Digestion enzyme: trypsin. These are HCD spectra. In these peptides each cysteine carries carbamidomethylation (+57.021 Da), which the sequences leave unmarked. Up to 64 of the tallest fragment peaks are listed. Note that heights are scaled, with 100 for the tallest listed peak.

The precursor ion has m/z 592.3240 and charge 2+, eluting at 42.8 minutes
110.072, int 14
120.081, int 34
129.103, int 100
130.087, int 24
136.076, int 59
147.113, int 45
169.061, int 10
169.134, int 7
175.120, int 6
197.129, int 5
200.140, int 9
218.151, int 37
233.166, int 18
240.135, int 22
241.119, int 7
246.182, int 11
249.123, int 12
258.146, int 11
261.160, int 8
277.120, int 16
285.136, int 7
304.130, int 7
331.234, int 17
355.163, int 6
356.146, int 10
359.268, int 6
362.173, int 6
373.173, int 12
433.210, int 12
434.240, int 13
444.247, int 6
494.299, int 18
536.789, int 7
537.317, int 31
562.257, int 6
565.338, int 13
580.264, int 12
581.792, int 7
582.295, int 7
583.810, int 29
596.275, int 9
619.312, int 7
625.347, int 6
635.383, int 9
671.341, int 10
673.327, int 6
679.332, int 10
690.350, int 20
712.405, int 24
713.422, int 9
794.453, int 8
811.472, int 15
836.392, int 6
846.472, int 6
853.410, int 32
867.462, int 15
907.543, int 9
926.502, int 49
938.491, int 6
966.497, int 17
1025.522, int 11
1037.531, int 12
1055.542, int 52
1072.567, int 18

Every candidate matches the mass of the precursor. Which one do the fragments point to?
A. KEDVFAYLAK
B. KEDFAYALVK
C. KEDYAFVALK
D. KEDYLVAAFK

Answer: A
b and y ions matched in the spectrum: 16 for A, 9 for B, 9 for C and 7 for D.

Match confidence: 0.99
Labelled peaks: 120.081 -> immonium F; 129.103 -> y1-H2O; 130.087 -> y1-NH3; 136.076 -> immonium Y; 147.113 -> y1; 200.140 -> y2-H2O; 218.151 -> y2; 240.135 -> b2-H2O; 241.119 -> b2-NH3; 258.146 -> b2; 331.234 -> y3; 355.163 -> b3-H2O; 356.146 -> b3-NH3; 362.173 -> internal DVF; 373.173 -> b3; 433.210 -> internal DVFA; 494.299 -> y4; 565.338 -> y5; 583.810 -> p-NH3(2+); 619.312 -> b5; 673.327 -> b6-NH3; 690.350 -> b6; 712.405 -> y6; 794.453 -> y7-NH3; 811.472 -> y7; 836.392 -> b7-NH3; 853.410 -> b7; 926.502 -> y8; 966.497 -> b8; 1037.531 -> b9; 1055.542 -> y9